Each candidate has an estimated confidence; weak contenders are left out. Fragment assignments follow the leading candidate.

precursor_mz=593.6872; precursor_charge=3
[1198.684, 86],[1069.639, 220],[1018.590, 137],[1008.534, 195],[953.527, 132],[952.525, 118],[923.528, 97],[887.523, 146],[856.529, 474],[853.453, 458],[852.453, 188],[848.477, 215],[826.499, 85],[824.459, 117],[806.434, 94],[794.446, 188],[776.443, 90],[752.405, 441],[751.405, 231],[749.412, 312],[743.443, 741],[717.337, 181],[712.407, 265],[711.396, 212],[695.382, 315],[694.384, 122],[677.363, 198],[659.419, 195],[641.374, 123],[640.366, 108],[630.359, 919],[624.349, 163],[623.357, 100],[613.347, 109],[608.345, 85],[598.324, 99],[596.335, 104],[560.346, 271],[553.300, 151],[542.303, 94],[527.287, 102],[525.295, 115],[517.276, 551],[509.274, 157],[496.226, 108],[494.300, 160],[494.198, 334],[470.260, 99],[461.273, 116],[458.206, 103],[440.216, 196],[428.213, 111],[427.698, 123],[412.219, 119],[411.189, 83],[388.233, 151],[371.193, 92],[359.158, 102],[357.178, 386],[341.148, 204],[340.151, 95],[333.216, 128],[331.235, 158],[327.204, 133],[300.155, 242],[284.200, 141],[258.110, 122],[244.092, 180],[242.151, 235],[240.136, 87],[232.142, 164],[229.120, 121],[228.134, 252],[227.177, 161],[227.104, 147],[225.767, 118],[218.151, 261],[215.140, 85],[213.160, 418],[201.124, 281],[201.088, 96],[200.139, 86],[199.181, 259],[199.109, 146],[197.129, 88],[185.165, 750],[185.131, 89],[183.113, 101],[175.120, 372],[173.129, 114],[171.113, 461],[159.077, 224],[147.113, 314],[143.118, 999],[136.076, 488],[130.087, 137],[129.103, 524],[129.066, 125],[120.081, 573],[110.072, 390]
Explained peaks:
  175.120 y1
  185.165 a2
  213.160 b2
  244.092 internal EGG
  284.200 b3
  327.204 internal GGVL
  341.148 internal PEGG
  357.178 internal LEN
  388.233 y3
  440.216 internal PEGGV
  470.260 internal LLEN
  517.276 y4
  553.300 internal PEGGVL
  630.359 y5
  743.443 y6
  824.459 b9
  856.529 y7
  923.528 b10
  1018.590 b11-H2O
  1069.639 y10
  1198.684 y11
Leading candidate: LVASLPEGGVLLLENVR 90%
Modifications: none
Monoisotopic mass: 1778.0302 Da
Bonds covered: 11 of 16
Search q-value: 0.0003
Measured neutral mass: 1778.040 Da
Order taken from the database: L1-V2, S4-P6, N15-V16
Likely interfering peptide: AVLQDIAIVTGAEYLAK (3+, m/z 592.34): y1 147.113, b2 171.113, y2 218.151, y3 331.235, y4 494.300, b5 527.287, b6 640.366, y6 694.384, y7 751.405, y8 852.453

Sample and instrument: The proteins had been digested by trypsin. MS/MS fragmentation: HCD.